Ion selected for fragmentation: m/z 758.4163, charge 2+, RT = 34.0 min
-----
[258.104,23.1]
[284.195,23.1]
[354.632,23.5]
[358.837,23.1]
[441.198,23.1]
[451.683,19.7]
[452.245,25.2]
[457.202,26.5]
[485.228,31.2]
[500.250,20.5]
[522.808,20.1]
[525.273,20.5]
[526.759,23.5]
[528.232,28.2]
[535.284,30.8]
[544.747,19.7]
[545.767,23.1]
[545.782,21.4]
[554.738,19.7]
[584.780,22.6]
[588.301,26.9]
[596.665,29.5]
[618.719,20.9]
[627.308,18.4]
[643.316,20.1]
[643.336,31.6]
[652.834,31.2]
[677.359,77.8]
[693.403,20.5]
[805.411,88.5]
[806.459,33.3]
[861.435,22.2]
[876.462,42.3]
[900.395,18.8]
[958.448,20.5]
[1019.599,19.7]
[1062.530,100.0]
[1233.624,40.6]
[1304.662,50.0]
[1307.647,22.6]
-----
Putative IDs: {"VIAGIDAAQAAGMTVK": 0.90}
Elemental formula: C65H114N18O21S | Error: +3.5 ppm | Backbone bonds with an ion: 7 of 15 | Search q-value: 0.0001 | Protein match: GTP 3',8-cyclase (moaA, Q9AC48) | Observed mass: 1514.818 Da
Explained peaks:
| m/z | ion |
|---|---|
| 258.104 | internal DAA |
| 284.195 | b3 |
| 535.284 | y5 |
| 588.301 | y12++ |
| 643.336 | y14-H2O++ |
| 677.359 | y7 |
| 693.403 | b8-H2O |
| 805.411 | y8 |
| 876.462 | y9 |
| 1062.530 | y11 |

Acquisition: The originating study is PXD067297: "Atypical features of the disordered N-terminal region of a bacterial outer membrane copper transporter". Species: Caulobacter vibrioides NA1000. Protein cleavage by trypsin. The instrument in this experiment was timsTOF Pro.